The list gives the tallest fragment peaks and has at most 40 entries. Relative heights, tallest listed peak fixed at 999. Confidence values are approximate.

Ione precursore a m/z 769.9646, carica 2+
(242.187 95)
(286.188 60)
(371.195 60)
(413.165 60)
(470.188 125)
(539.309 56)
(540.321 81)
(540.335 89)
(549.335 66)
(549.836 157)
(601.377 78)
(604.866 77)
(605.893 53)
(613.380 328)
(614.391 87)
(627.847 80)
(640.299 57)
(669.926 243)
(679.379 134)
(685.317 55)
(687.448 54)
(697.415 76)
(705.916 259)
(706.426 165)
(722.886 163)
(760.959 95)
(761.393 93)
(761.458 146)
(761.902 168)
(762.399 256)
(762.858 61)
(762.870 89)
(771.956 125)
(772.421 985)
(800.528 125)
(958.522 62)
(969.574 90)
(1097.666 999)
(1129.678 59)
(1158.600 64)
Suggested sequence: AEIKPAEISAILRK (high)
PTMs: none | Mass error: -2.9 ppm | Explained intensity: 38% | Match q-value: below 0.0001 | Protein: ATP synthase subunit alpha (atpA, A0A444W1Z4) | Residues: 2-15 | Order not shown by the fragments: A1-E2, A6-E7, S9-K14
Assigned peaks:
(242.187 95) [?]
(286.188 60) [y2-NH3]
(371.195 60) [?]
(413.165 60) [?]
(470.188 125) [?]
(539.309 56) [b5]
(540.321 81) [?]
(540.335 89) [y10-H2O^2]
(549.335 66) [y10^2]
(549.836 157) [?]
(601.377 78) [?]
(604.866 77) [y11-NH3^2]
(605.893 53) [?]
(613.380 328) [y11^2]
(614.391 87) [?]
(627.847 80) [?]
(640.299 57) [?]
(669.926 243) [y12^2]
(679.379 134) [?]
(685.317 55) [?]
(687.448 54) [y6]
(697.415 76) [?]
(705.916 259) [?]
(706.426 165) [?]
(722.886 163) [?]
(760.959 95) [p-H2O^2]
(761.393 93) [?]
(761.458 146) [p-NH3^2]
(761.902 168) [?]
(762.399 256) [?]
(762.858 61) [?]
(762.870 89) [?]
(771.956 125) [?]
(772.421 985) [?]
(800.528 125) [y7]
(958.522 62) [?]
(969.574 90) [?]
(1097.666 999) [y10]
(1129.678 59) [?]
(1158.600 64) [?]

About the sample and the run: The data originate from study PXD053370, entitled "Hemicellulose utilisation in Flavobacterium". Sample organism: Flavobacterium sp. F52. The sample: strain: DSM2064 (UW101); material: whole cells; medium: minimal A medium with glucose. Digestion of the proteins employed trypsin. The peptides were measured on Orbitrap Fusion.